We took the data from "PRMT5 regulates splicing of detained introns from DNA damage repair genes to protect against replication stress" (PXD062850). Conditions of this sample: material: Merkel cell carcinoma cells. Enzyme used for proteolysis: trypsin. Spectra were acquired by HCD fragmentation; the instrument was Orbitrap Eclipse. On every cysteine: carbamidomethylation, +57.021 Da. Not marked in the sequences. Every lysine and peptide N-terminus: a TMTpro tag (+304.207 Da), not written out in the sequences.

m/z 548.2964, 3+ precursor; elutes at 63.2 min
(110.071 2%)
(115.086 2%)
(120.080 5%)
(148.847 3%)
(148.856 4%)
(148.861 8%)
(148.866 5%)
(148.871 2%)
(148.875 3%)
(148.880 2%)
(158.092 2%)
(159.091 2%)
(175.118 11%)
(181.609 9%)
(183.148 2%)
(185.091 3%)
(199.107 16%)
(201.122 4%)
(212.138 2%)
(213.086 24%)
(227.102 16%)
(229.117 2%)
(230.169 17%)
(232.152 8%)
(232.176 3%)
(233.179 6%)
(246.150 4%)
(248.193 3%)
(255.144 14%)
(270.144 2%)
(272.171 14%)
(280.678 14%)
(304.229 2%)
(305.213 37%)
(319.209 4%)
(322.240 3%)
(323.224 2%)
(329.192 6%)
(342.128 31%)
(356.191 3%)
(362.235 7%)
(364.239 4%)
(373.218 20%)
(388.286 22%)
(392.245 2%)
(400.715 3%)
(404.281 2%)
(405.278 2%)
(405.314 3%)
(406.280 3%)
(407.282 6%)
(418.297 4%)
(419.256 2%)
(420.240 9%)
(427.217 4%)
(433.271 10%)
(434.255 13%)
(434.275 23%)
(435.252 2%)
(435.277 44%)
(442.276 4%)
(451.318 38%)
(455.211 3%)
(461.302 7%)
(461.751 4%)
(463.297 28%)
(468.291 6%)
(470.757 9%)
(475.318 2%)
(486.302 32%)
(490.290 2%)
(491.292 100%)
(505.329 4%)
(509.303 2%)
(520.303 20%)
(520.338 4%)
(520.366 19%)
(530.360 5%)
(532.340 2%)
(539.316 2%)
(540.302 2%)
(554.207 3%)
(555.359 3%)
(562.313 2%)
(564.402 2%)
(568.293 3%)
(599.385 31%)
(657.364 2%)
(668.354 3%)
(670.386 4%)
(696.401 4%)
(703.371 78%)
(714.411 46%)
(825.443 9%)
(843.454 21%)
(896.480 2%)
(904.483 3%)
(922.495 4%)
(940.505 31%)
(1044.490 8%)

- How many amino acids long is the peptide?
  Length: 11 residues.

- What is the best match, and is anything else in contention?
  WPDPEDLLTPR [0.99]

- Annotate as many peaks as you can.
  158.092 [y(1)-NH3], 159.091 [imm(W)], 175.118 [y(1)], 185.091 [int PD-CO], 199.107 [int TP], 201.122 [int DL-CO], 213.086 [int PD], 227.102 [int PE], 229.117 [int DL], 255.144 [y(2)-NH3], 272.171 [y(2)], 305.213 [tag ion], 342.128 [int DPE], 356.191 [y(3)-NH3], 373.218 [y(3)], 455.211 [int PEDL], 461.751 [y(8)-H2O^2], 463.297 [a(1)], 468.291 [y(4)-H2O], 470.757 [y(8)^2], 486.302 [y(4)], 491.292 [b(1)], 554.207 [int PDPED], 568.293 [int PEDLL], 599.385 [y(5)], 696.401 [y(6)-H2O], 703.371 [b(3)], 714.411 [y(6)], 825.443 [y(7)-H2O], 843.454 [y(7)], 922.495 [y(8)-H2O], 940.505 [y(8)], 1044.490 [b(6)]

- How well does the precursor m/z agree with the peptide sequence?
  The calculated m/z comes out at 548.2968, for an error of -0.8 ppm.